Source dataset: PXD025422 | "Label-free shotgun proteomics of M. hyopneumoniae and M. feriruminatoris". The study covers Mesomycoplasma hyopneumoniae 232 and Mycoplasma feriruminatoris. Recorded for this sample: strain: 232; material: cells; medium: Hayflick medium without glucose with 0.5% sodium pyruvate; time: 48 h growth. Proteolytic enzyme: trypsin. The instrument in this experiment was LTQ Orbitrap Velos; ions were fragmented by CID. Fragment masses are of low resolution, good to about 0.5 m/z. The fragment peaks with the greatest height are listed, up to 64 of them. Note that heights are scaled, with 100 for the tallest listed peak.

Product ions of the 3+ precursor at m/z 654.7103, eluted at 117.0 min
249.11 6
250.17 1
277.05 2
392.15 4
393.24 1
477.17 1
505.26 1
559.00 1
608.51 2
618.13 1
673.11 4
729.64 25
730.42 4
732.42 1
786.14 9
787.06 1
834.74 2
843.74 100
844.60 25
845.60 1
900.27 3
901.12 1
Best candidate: YIDIIEVGTILLASEGKK
Assignment confidence: almost certain, 99%
Elemental formula: C90H152N20O28 | Calculated mass: 1961.1085 Da | Intensity explained: 79% | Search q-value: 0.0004 | From protein: Hexulose-6-phosphate synthase (sgaH, Q600L4) | Neutral mass: 1961.109 Da | Residues whose order the peaks leave open: Y1-I2, V7-L11, L12-K18
Interpreted peaks:
249.11 6 a2
250.17 1 ?
277.05 2 b2
392.15 4 b3
393.24 1 b3 13C
477.17 1 ?
505.26 1 b4
559.00 1 ?
608.51 2 y12^2
618.13 1 ?
673.11 4 y13^2
729.64 25 y14^2
730.42 4 ?
732.42 1 y7
786.14 9 y15^2
787.06 1 ?
834.74 2 ?
843.74 100 y16^2
844.60 25 ?
845.60 1 ?
900.27 3 ?
901.12 1 ?